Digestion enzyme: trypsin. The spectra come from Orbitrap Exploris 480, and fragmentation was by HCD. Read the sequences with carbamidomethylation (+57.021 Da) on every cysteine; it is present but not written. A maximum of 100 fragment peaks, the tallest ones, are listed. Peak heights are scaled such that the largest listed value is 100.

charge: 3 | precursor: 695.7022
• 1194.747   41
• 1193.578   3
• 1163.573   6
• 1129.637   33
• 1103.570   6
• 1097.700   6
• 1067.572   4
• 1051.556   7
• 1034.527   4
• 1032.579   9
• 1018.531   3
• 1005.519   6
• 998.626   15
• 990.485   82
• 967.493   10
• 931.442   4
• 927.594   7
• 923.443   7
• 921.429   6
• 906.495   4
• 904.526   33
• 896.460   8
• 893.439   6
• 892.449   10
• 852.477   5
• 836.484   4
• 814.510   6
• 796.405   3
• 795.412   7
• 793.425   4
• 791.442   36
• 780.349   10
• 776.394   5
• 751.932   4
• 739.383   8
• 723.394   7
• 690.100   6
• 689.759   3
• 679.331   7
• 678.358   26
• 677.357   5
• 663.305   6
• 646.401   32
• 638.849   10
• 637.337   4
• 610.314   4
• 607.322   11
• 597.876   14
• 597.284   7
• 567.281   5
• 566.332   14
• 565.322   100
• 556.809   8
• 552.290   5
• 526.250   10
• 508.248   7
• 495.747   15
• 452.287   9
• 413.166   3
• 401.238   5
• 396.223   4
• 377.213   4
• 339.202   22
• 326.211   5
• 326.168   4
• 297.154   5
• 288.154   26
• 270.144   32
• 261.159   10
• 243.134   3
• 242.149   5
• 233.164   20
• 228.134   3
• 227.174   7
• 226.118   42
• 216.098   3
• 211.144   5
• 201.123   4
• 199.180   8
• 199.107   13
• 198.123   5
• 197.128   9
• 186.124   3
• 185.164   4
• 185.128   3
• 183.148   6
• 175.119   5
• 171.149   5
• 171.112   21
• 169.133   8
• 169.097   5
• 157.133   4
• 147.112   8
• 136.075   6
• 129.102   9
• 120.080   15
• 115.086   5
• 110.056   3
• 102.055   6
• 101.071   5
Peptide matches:
1) PGAAVGNPIDILATGTPDHLR [0.85]
Formula: C91H149N27O29
Theoretical neutral mass: 2084.1015 Da
Bonds covered: 11 of 20
Measured neutral mass: 2084.085 Da
Peaks accounted for:
175.119,y1
637.337,y5
795.412,y7
896.460,y8
967.493,y9
226.118,b3
297.154,b4
396.223,b5
567.281,b7
892.449,b10
1005.519,b11
198.123,a3